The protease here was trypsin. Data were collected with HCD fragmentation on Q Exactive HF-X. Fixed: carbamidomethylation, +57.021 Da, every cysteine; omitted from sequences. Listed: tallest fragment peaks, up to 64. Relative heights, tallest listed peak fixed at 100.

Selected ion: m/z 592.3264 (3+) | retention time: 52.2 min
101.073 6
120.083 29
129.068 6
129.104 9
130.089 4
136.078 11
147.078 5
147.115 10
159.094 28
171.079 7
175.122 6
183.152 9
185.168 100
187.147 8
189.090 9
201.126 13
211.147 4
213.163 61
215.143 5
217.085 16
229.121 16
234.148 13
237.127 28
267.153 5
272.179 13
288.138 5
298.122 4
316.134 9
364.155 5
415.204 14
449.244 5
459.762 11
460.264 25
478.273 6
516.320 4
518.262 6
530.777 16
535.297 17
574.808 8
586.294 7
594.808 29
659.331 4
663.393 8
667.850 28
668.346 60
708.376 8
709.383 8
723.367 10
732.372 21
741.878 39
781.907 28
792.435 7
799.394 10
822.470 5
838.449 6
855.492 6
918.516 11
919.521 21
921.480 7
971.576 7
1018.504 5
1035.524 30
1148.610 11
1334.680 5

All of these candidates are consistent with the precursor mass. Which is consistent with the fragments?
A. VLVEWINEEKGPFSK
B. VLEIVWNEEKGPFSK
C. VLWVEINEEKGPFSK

A, namely VLVEWINEEKGPFSK. The counts of b and y ions that match are 16 for A, 12 for B and 14 for C.

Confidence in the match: confident, 99%
Ions assigned:
  185.168 a2
  213.163 b2
  1035.524 y9
  120.083 F immonium
  667.850 y11++
  159.094 W immonium
  781.907 y13++
  460.264 y4-H2O
  732.372 y12++
  535.297 y5
  229.121 internal VE
  415.204 internal VEW
  201.126 internal VE-CO
  234.148 y2
  1148.610 y10
  723.367 y12-H2O++
  147.115 y1
  129.104 y1-H2O
  316.134 internal EW
  574.808 y10++
  663.393 y6
  921.480 y8
  792.435 y7
  838.449 y14++
  518.262 y9++
  478.273 y4
  288.138 internal EW-CO
  1018.504 y9-NH3
  659.331 y11-NH3++
  298.122 internal EW-H2O
  130.089 y1-NH3